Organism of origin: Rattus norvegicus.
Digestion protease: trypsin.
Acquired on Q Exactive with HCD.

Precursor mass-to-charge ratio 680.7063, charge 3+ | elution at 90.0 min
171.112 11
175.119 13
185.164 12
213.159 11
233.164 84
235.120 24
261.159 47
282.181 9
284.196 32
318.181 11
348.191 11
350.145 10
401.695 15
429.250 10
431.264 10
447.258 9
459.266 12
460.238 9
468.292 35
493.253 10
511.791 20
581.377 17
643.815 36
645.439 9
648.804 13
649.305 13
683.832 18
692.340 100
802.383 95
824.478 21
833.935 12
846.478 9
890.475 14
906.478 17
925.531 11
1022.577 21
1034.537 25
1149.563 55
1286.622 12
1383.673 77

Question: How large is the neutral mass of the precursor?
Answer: It comes to 2039.097 Da, via (m/z − 1.00728) × 3.

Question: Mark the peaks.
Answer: y1 at 175.119, y4 at 459.266, y8 at 906.478, y9 at 1034.537, y10 at 1149.563, y11 at 1286.622, y11^2 at 643.815, y12 at 1383.673, y12^2 at 692.340, y15^2 at 833.935, y16^2 at 890.475, b2 at 261.159, b4 at 431.264, y12-NH3^2 at 683.832, a2 at 233.164, internal IG at 171.112, internal PH at 235.120, internal IGL at 284.196, internal FIG at 318.181, internal PHD at 350.145

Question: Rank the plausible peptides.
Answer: IFIGLIPHDQSNFVNGIR
Match probability: 99%

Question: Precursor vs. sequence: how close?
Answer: Calc. m/z 680.7057, error +0.9 ppm.

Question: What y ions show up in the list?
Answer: y1, y4, y8, y9, y10, y11, y12, y15 and y16.

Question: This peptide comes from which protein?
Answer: Prostate tumor-overexpressed gene 1 protein homolog (Ptov1, Q5U2W6), residues 374 to 391.